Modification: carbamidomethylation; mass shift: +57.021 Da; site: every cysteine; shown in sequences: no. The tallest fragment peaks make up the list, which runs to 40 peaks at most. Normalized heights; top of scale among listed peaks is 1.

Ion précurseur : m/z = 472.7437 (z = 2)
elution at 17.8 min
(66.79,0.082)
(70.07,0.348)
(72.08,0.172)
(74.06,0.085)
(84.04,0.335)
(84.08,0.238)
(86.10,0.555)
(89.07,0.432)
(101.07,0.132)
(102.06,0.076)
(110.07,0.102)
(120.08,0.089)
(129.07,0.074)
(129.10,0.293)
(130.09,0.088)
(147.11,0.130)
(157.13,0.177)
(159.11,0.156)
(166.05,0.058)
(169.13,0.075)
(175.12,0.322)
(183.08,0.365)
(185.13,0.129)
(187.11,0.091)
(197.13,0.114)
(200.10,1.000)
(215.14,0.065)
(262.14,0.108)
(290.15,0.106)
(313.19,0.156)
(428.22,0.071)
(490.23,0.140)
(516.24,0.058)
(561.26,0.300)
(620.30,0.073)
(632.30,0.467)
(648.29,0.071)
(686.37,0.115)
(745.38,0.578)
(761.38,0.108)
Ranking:
1. AQLAAAEDR 99%
Elemental formula: C38H65N13O15
Precursor error: +0.6 ppm
Bonds covered: 6 of 8
From protein: Axoneme-associated protein GASP-180 (GL50803_0013475, A0A644F9I4)
Species: Giardia intestinalis
Precursor neutral mass: 943.473 Da
Residues whose order the peaks leave open: A1-Q2, A6-E7
Identified fragments:
mz,ion
175.12,y1
290.15,y2
490.23,y4
561.26,y5
632.30,y6
745.38,y7
200.10,b2
313.19,b3
428.22,y8-H2O++
183.08,b2-NH3
157.13,int(LA-CO)
185.13,int(LA)
84.04,imm. E-H2O
86.10,imm. L/I
101.07,imm. Q
102.06,imm. E

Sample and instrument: Species sampled: Giardia lamblia ATCC 50803. The sample: material: trophozoite cells; medium: TYI-S-33; strain: WB-C6; genotype: parental, metronidazole sensitive. Proteins were proteolysed with trypsin. Which instrument and fragmentation? Q Exactive Plus and HCD.